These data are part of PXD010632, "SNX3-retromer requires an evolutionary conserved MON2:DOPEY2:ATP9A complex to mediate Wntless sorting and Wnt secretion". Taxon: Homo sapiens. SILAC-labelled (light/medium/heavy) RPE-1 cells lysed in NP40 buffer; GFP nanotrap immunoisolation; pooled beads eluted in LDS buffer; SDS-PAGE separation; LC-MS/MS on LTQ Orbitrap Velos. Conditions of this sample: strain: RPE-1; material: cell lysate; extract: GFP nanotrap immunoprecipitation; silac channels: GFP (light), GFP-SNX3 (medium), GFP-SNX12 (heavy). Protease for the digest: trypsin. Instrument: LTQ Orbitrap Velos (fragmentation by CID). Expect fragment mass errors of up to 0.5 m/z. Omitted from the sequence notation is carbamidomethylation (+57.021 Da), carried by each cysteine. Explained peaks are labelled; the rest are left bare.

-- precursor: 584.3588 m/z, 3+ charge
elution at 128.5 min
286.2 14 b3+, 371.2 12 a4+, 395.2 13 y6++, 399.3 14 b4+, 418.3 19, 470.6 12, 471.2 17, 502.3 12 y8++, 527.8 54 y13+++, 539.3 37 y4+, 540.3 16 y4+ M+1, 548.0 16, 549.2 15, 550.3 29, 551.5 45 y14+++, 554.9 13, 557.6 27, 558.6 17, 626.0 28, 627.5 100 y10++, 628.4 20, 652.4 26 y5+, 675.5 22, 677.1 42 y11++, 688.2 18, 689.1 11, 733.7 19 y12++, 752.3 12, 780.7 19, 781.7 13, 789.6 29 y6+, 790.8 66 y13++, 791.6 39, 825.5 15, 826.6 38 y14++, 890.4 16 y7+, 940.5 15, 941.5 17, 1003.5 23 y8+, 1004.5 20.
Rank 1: VADLVHILTHLQLLR[+10.0083], 99%
PTMs: a heavy SILAC label on R15
Chemical formula: C74[13C]6H137N19[15N]4O20
Calculated mass: 1750.0493 Da
Error: +3.0 ppm
Explained intensity: 58%
Cleavages seen: 10 of 14
From protein: Interleukin-1 receptor-associated kinase 1 (IRAK1, P51617)
Position in protein: 80-94
Protein's organism: Homo sapiens